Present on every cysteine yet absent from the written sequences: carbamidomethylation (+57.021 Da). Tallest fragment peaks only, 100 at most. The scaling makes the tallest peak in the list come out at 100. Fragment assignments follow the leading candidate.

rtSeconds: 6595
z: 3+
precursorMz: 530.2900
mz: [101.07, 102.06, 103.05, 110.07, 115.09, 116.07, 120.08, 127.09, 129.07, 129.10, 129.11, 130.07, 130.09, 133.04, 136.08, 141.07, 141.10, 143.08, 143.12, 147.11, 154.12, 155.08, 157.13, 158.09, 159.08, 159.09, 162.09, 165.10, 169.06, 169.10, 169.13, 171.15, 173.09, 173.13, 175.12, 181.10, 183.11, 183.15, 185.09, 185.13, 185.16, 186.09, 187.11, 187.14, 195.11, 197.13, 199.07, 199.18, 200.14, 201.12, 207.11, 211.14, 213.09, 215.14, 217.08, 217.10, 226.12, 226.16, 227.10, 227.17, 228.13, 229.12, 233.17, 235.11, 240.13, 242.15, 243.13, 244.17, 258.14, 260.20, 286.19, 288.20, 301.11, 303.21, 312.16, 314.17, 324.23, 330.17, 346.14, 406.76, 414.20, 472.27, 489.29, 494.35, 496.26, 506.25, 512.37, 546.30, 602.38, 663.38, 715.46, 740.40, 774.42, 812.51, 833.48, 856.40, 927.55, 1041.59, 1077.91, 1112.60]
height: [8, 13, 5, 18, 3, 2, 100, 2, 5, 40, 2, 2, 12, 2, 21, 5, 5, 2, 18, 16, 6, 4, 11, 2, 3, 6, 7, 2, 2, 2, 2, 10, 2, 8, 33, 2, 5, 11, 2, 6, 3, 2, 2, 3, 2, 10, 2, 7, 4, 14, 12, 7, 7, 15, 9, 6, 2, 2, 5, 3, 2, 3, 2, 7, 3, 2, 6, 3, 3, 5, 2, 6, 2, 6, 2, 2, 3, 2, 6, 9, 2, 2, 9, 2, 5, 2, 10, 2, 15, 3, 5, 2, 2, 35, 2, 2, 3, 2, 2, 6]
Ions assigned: 102.06 Imm-E, 120.08 Imm-F, 129.11 Imm-R, 158.09 y1-NH3+, 159.09 Imm-W, 175.12 y1+, 207.11 a2+, 217.10 b2-H2O+, 235.11 b2+, 286.19 y2-NH3+, 301.11 int AND, 303.21 y2+, 314.17 int ELA, 324.23 int PIL, 346.14 b3-H2O+, 406.76 y6++, 414.20 int LAND, 472.27 y3-NH3+, 489.29 y3+, 602.38 y4+, 715.46 y5+, 812.51 y6+, 927.55 y7+, 1041.59 y8+, 1112.60 y9+
Proposed sequence: FSELANDPILWKR 0.99
Mods: none; Formula: C74H113N19O20; Calculated monoisotopic mass: 1587.8409 Da; Share of listed intensity explained: 41%; Source protein: F-box only protein 11 (FBXO11, Q86XK2); Protein positions: 186-198; Protein's organism: Homo sapiens; Residues whose order the peaks leave open: F1-S2, E3-L4

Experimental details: This one is from Homo sapiens. The sample: strain: primary human umbilical vein endothelial cells (HUVEC); material: cells; extract: nuclear protein fraction; treatment: untreated control; method: Q Exactive, data-dependent label-free. enzyme=trypsin. Which fragmentation method? HCD.